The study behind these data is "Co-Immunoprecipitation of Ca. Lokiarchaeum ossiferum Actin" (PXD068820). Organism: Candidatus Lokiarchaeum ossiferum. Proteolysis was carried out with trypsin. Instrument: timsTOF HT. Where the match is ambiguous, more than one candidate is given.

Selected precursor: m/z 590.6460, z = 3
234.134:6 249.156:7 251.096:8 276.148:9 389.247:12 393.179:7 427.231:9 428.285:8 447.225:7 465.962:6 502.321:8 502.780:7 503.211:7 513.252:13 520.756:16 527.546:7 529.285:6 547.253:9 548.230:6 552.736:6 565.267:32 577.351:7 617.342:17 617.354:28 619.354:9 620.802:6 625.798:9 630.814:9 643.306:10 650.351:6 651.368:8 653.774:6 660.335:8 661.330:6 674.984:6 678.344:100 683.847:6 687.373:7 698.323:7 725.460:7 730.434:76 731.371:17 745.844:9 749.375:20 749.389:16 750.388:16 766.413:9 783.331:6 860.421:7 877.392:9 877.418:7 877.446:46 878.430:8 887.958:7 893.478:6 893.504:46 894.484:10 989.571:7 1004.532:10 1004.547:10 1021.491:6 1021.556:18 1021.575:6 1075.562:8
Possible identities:
1. KGDYTIAQYLDILEK: high, 99%
Precursor error: -4.8 ppm | Explained intensity: 56% | Backbone bonds with an ion: 7 of 14 | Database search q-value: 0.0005 | Protein's organism: Candidatus Lokiarchaeum | Order not shown by the fragments: K1-T5, I12-K15
Assigned peaks: 502.32 -> y4; 617.35 -> y5 +D; 730.43 -> y6 +L; 893.50 -> y7 +Y; 1021.56 -> y8 +Q; 565.27 -> b5; 678.34 -> b6 +I; 749.39 -> b7 +A; 877.45 -> b8 +Q; 520.76 -> b9^2 +Y; 1004.53 -> y8-NH3; 1075.56 -> y9-NH3; 547.25 -> b5-H2O; 548.23 -> b5-NH3; 660.34 -> b6-H2O; 661.33 -> b6-NH3; 731.37 -> b7-H2O; 860.42 -> b8-NH3; 625.80 -> b11-H2O^2; 650.35 -> a6